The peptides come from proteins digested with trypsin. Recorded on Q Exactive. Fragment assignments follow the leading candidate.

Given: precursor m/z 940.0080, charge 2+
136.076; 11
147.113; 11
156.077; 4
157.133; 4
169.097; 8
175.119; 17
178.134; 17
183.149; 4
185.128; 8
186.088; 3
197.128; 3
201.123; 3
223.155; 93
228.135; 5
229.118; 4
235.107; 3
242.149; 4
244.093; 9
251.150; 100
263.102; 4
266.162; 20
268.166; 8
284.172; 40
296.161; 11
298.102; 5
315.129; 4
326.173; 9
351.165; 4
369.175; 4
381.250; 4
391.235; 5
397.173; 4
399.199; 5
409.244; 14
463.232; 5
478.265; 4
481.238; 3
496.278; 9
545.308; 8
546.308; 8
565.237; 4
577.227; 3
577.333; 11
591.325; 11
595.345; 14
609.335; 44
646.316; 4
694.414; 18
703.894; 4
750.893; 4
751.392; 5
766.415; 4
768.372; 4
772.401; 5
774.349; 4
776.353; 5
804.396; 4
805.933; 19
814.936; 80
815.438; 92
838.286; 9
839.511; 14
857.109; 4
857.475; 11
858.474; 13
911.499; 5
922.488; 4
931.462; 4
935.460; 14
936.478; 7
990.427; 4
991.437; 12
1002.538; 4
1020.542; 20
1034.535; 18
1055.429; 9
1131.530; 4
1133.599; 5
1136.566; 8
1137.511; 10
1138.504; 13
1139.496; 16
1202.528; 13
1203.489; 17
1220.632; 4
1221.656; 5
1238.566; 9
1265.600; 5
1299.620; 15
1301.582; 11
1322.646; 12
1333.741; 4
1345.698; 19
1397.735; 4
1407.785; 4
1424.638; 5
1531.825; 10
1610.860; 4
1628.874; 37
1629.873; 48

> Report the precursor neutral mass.
Applying (m/z − 1.00728) × 2 yields 1878.001 Da.

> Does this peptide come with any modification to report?
No, none.

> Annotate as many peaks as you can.
b(2) at 251.150; a(2) at 223.155; y(14) 2+ isotope at 815.438; y(14) 2+ at 814.936; y(14) isotope at 1629.873; y(5) at 609.335; y(2) at 284.172; y(14) at 1628.874; y(2)-H2O at 266.162; y(14)-H2O 2+ at 805.933; y(8) at 1034.535; int PPTLSV at 595.345; int LPPT at 409.244; y(7) at 935.460; int PPT at 296.161; immonium Y at 136.076; y(5)-H2O at 591.325; y(1) at 147.113; y(13) at 1531.825; int PPTLS at 496.278; int PLD at 326.173; b(5) at 546.308; b(10)-H2O 2+ at 545.308; y(3) at 399.199; y(6) at 772.401; y(9) at 1133.599; int PLDH at 463.232; y(14)-H2O at 1610.860; int LD at 229.118; y(10) at 1220.632; y(13) 2+ at 766.415; int LS at 201.123

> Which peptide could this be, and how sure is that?
HLPPTLSVVYYPLDHK - 99%

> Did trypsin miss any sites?
None were missed.

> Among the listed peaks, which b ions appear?
b2 and b5.